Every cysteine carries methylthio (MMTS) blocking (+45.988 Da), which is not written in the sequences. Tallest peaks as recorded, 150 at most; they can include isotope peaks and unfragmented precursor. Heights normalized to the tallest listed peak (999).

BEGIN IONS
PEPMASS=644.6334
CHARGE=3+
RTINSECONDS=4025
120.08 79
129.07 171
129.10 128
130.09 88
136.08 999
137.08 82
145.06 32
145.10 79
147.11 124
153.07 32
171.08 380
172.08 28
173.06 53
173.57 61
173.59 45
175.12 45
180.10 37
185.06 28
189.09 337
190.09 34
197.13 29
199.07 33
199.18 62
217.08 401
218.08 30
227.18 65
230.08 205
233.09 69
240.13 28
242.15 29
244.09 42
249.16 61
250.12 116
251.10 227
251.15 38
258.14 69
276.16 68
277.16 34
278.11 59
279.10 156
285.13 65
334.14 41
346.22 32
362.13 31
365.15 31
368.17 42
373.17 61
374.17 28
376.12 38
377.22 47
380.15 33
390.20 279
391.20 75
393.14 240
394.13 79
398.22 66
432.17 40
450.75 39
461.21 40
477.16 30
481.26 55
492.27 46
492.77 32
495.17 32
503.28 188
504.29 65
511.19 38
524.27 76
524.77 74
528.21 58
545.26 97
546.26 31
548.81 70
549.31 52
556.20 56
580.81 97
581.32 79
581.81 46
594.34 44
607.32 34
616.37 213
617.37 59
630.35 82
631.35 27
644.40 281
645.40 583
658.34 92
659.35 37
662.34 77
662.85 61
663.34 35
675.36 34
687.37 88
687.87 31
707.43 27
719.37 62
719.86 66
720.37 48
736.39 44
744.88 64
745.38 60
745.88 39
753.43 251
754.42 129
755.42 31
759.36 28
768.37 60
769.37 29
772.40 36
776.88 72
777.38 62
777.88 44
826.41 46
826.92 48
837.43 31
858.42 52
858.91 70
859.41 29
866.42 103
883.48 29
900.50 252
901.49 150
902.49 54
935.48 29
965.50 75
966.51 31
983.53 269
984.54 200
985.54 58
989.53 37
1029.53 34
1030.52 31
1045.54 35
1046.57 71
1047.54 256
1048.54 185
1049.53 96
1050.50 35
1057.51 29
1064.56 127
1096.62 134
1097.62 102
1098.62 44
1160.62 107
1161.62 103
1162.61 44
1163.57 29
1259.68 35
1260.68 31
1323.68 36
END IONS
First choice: TDYDNYIM[+15.9949]FHLINEK, 99%
Chemical formula: C87H126N20O28S
Calculated mass: 1930.8771 Da
Share of listed intensity explained: 69%
Bonds covered: 13 of 14
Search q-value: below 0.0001
Source protein: Major urinary protein 4 (Mup4, P11590)
Protein positions: 111-125
Organism: Mus musculus
Stretches of unproven order: T1-D2
Fragment annotation:
120.08  immonium F
129.10  y1-H2O
130.09  y1-NH3
136.08  immonium Y
137.08  immonium Y isotope
147.11  y1
189.09  a2
190.09  a2 isotope
199.07  b2-H2O
199.18  int. LI-CO
217.08  b2
218.08  b2 isotope
227.18  int. LI
230.08  int. DN
244.09  int. NE
249.16  int. YI-CO
250.12  int. NY-CO
251.10  int. DY-CO
251.15  int. HL
258.14  y2-H2O
276.16  y2
277.16  int. YI
278.11  int. NY
279.10  int. DY
285.13  int. FH
362.13  b3-H2O
373.17  y3-NH3
377.22  y6 2+
380.15  b3
390.20  y3
391.20  int. NYI
393.14  int. YDN
398.22  int. FHL
432.17  int. M[+15.9949]FH
450.75  y7 2+
477.16  b4-H2O
492.27  y8-CH4SO 2+
492.77  y8-CH4SO 2+ isotope
495.17  b4
503.28  y4
504.29  y4 isotope
524.27  y8 2+
524.77  y8 2+ isotope
545.26  int. IM[+15.9949]FH
546.26  int. IM[+15.9949]FH isotope
548.81  y9-CH4SO 2+
549.31  y9-CH4SO 2+ isotope
556.20  int. YDNY
580.81  y9 2+
581.32  y9 2+ isotope
581.81  y9 2+ 2nd isotope
616.37  y5
617.37  y5 isotope
630.35  y10-CH4SO 2+
662.34  y10 2+
662.85  y10 2+ isotope
687.37  y11-CH4SO 2+
687.87  y11-CH4SO 2+ isotope
719.37  y11 2+
719.86  y11 2+ isotope
720.37  y11 2+ 2nd isotope
744.88  y12-CH4SO 2+
745.38  y12-CH4SO 2+ isotope
745.88  y12-CH4SO 2+ 2nd isotope
753.43  y6
768.37  y12-NH3 2+
776.88  y12 2+
777.38  y12 2+ isotope
777.88  y12 2+ 2nd isotope
900.50  y7
901.49  y7 isotope
902.49  y7 2nd isotope
983.53  y8-CH4SO
984.54  y8-CH4SO isotope
985.54  y8-CH4SO 2nd isotope
1047.54  y8
1048.54  y8 isotope
1049.53  y8 2nd isotope
1096.62  y9-CH4SO
1097.62  y9-CH4SO isotope
1098.62  y9-CH4SO 2nd isotope
1160.62  y9
1161.62  y9 isotope
1162.61  y9 2nd isotope
1259.68  y10-CH4SO
1260.68  y10-CH4SO isotope
1323.68  y10

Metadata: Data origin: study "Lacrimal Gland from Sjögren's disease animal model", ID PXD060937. Sample source (organism): Mus musculus. Conditions of this sample: material: lacrimal gland; strain: NOR/LtJ (NOD-derived); health: Sjögren's disease model (dry eye); time: 38 weeks of age; extract: urea lysate, S-Trap tryptic digest. Digested with trypsin. Acquired on Orbitrap Fusion ETD with HCD.